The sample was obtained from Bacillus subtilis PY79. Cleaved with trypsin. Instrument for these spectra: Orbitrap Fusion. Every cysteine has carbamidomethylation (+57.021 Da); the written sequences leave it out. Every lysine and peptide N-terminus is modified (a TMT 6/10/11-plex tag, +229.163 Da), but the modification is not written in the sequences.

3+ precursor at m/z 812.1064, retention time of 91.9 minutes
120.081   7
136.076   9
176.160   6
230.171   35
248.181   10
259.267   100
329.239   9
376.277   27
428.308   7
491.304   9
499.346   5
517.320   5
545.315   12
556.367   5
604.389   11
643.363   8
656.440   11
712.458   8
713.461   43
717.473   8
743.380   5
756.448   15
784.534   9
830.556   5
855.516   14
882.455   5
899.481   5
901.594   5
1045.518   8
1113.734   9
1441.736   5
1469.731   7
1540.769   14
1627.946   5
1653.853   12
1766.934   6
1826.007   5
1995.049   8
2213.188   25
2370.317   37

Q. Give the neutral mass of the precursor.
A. 2433.297 Da, which is the difference m/z − 1.00728 multiplied by 3.

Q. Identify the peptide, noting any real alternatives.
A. TVDM[Oxidation]DRYPFYALLIDK 98%

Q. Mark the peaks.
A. 120.08 imm(F), 136.08 imm(Y), 230.17 whole tag, 376.28 y1, 491.30 y2, 517.32 a3, 545.32 b3, 604.39 y3, 717.47 y4, 743.38 b5-CH4SO, 830.56 y5, 899.48 b6-CH4SO, 901.59 y6, 1469.73 b10-CH4SO, 1540.77 b11-CH4SO, 1627.95 y11, 1653.85 b12-CH4SO, 1766.93 b13-CH4SO, 1826.01 y13-CH4SO, 1995.05 b15-CH4SO

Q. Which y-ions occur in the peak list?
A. y1, y2, y3, y4, y5, y6 and y11.

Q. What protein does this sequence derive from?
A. Uncharacterized protein YhaI (yhaI, O07517), residues 21 to 36.